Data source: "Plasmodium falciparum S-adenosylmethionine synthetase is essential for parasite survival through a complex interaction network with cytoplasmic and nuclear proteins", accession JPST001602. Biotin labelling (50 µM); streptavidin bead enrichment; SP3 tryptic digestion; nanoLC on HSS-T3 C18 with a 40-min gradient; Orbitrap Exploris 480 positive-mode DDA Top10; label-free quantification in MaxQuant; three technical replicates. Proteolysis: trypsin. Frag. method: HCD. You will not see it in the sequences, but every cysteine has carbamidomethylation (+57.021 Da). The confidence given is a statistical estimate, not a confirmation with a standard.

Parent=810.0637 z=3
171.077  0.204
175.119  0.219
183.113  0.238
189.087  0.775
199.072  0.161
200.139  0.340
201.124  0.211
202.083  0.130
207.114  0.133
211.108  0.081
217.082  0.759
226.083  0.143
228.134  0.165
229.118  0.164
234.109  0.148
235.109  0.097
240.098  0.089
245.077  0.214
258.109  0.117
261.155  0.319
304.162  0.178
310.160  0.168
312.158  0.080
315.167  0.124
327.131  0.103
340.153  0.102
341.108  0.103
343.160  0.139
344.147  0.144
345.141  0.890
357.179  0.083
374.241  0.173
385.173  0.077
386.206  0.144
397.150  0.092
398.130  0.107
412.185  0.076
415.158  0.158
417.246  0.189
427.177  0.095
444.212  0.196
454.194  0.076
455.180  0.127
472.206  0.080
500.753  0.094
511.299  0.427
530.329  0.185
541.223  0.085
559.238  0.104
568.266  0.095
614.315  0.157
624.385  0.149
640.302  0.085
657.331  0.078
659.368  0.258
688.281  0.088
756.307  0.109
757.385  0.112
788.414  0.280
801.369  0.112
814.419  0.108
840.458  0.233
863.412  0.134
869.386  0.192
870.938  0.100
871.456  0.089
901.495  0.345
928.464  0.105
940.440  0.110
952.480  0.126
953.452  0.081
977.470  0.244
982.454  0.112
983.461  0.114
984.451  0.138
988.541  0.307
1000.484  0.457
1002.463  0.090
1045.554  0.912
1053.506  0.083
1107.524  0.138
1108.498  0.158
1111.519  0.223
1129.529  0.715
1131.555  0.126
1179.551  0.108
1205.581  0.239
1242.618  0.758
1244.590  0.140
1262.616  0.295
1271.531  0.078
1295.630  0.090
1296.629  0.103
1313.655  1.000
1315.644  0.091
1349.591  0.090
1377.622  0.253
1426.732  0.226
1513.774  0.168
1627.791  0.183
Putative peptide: SEQVEDINSLAIECSELHINK
Posterior probability: 0.99
Modified residues: only the fixed ones; Chemical formula: C101H166N28O39S; Theoretical neutral mass: 2427.1588 Da; Matched intensity: 58%; Bonds covered: 17 of 20; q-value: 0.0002; Observed mass: 2427.169 Da; Order not shown by the fragments: S1-E2, S15-E16, N20-K21
Peak labels:
  1313.655 y11
  345.141 b3
  189.087 a2
  217.082 b2
  1242.618 y10
  1129.529 y9
  1000.484 y8
  511.299 y4
  200.139 internal QV-CO
  261.155 y2
  183.113 internal SL-H2O
  840.458 y7
  1426.732 y12
  1111.519 y9-H2O
  245.077 internal ED
  201.124 internal SL
  444.212 b4
  1627.791 y14
  374.241 y3
  1513.774 y13
  228.134 internal QV
  229.118 internal VE
  199.072 b2-H2O
  624.385 y5
  386.206 internal NSLA
  344.147 internal VED
  343.160 internal DIN
  202.083 internal NS
  315.167 internal INS
  258.109 internal EQ
  983.461 y8-NH3
  757.385 y13(2+)
  801.369 b7
  814.419 y14(2+)
  928.464 y16(2+)
  1296.629 y11-NH3
  327.131 b3-H2O
  870.938 y15(2+)
  427.177 b4-NH3
  500.753 y8(2+)
  1295.630 y11-H2O
  240.098 internal EQ-H2O
  688.281 b6
  357.179 internal EQV
  211.108 internal VE-H2O
  472.206 internal QVED
  657.331 y11(2+)
Probably co-isolated: ENDGCGSLEELIER, 2+, precursor 810.86. Ions: y1 175.119, y2 304.162, y3 417.246, y4 530.329, y6 788.414, y7 901.495, y9 1045.554, y10 1205.581